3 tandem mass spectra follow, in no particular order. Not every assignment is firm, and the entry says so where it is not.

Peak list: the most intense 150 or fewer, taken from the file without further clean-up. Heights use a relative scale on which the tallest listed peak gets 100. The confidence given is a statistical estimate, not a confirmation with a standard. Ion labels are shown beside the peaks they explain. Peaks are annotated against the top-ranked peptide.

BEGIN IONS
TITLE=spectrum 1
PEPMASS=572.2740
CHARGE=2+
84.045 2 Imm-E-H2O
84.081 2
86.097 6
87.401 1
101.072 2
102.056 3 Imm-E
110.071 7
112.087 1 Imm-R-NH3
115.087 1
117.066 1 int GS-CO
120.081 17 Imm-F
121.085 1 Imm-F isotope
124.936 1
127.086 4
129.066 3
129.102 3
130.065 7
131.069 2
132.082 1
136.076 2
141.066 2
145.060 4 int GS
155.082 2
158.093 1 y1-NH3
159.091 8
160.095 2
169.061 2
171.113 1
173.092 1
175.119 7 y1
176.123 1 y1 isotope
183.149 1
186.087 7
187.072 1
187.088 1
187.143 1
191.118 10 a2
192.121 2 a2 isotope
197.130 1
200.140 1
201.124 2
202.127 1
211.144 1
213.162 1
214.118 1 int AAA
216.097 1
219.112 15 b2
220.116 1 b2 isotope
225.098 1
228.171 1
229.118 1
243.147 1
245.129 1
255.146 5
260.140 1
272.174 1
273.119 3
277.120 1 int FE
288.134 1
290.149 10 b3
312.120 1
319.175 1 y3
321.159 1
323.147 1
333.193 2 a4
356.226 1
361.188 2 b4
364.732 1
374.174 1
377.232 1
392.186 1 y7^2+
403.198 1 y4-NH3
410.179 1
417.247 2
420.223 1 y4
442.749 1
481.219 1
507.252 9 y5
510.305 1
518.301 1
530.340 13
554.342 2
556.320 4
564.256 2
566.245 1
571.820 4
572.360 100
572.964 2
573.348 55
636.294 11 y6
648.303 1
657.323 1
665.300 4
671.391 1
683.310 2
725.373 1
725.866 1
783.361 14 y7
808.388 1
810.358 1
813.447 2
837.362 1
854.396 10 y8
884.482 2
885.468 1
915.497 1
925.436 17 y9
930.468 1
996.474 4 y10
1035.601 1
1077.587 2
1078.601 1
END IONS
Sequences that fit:
1. FAAAFESTGSR [99%]
Modifications: none
Calculated monoisotopic mass: 1142.5356 Da
Bonds covered: 9 of 10
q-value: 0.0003
Order taken from the database: G9-S10

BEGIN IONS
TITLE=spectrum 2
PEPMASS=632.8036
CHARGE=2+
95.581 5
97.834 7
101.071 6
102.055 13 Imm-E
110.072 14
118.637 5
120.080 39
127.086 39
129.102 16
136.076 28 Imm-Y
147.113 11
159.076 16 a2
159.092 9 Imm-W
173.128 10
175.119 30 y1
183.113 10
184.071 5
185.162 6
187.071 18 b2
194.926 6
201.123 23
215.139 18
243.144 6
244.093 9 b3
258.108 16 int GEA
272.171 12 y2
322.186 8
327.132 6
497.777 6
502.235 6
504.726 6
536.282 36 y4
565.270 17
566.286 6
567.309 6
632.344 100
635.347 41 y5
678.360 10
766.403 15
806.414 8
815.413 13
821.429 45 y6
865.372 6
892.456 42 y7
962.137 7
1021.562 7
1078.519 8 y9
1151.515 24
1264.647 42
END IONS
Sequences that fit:
1. ADGEAWVYTPR [99%]
Modifications: none
Calculated monoisotopic mass: 1263.5884 Da
Bonds covered: 8 of 10
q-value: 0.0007
Order taken from the database: A1-D2, Y8-T9

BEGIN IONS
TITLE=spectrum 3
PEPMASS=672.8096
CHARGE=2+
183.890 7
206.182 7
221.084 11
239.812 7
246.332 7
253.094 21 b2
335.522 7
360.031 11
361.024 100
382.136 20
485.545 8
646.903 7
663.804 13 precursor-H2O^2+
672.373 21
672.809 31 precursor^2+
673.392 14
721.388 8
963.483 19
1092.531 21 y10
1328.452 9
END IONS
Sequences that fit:
1. HDSNATSEQISR [60%]
2. none of these [40%]

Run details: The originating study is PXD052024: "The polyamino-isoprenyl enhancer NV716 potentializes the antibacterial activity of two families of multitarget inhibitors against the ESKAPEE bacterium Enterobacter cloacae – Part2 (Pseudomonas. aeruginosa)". Taxon: Pseudomonas aeruginosa BWHPSA046. Target proteins of the cyclophostin/cyclipostin analog inhibitor probe CyC32yne were captured from a total lysate of Pseudomonas aeruginosa PAO1 by click-chemistry activity-based protein profiling. Probe-treated lysate was compared with a DMSO control lysate by label-free proteomics. Lysate (1 mg/mL) incubated with CyC32yne 200 µM or DMSO overnight; click reaction with desthiobiotin-PEG3-azide; acetone precipitation; streptavidin enrichment; in-gel trypsin digestion; nanoLC-MS/MS on Q Exactive Plus (HCD). Peptides were generated by digestion with trypsin. The spectra were recorded on Q Exactive Plus. Fragments with a clear isotope pattern were recalculated as singly charged ions.